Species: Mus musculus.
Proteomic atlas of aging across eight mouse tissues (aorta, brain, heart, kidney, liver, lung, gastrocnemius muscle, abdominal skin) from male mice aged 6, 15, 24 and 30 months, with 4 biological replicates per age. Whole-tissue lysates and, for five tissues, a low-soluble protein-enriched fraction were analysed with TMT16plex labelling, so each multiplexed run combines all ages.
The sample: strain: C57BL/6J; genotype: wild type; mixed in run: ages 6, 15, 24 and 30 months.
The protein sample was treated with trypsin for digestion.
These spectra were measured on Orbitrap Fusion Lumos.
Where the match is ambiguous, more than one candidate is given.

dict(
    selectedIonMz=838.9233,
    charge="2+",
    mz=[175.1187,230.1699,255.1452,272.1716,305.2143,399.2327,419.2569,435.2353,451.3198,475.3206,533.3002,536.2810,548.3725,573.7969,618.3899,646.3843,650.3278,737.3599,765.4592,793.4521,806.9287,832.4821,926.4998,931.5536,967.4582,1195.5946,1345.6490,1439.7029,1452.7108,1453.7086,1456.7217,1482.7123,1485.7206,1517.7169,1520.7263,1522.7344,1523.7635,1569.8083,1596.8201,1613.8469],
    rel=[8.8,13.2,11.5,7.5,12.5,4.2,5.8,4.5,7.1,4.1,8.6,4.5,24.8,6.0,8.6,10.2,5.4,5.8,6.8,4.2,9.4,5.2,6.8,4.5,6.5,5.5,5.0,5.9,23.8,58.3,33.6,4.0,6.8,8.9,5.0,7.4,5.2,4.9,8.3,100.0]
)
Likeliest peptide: [+304.2071]-NNIFM[+15.9949]SNTYPR - confident
Modified residues: a TMTpro tag on the N-terminus and oxidation on M5
Calculated mass: 1675.8313 Da
Share of listed intensity explained: 25%
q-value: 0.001
Organism: Mus musculus
Precursor neutral mass: 1675.832 Da
Residues the ladder does not order: none
Peak assignments: 175.1187 is y1; 255.1452 is y2-NH3; 272.1716 is y2; 305.2143 is cleaved tag; 419.2569 is b1; 435.2353 is y3; 533.3002 is b2; 536.2810 is y4; 618.3899 is a3; 646.3843 is b3; 650.3278 is y5; 737.3599 is y6; 765.4592 is a4; 793.4521 is b4; 806.9287 is precursor-CH4SO++; 967.4582 is y8-CH4SO